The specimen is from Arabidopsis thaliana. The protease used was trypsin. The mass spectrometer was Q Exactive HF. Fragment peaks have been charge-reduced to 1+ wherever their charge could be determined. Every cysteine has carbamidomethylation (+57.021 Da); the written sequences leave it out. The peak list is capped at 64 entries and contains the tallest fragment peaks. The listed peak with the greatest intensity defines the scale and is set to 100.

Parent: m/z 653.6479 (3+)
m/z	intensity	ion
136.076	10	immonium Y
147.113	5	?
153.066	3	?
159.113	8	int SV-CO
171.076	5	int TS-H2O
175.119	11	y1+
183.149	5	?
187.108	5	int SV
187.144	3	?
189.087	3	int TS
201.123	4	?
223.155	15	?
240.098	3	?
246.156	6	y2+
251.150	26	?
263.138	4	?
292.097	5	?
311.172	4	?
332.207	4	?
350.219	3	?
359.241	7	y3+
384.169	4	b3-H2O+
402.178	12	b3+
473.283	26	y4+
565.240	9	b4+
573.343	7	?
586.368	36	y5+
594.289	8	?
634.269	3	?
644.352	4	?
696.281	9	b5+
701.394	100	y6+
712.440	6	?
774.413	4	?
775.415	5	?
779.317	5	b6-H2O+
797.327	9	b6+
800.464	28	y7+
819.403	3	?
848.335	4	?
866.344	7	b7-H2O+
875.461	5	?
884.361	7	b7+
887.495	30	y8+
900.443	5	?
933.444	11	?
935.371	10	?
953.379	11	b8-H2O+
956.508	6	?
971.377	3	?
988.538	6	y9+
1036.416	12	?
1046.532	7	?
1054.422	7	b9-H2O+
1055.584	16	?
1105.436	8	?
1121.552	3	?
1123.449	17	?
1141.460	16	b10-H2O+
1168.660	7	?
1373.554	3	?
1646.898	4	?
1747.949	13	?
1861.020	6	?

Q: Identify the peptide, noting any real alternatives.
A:
  YTHYMTSSTSVDLNLAR (confidence 99%)

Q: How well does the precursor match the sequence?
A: The mass error is +0.8 ppm, as the calculated m/z is 653.6474.

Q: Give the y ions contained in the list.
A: y1, y2, y3, y4, y5, y6, y7, y8 and y9.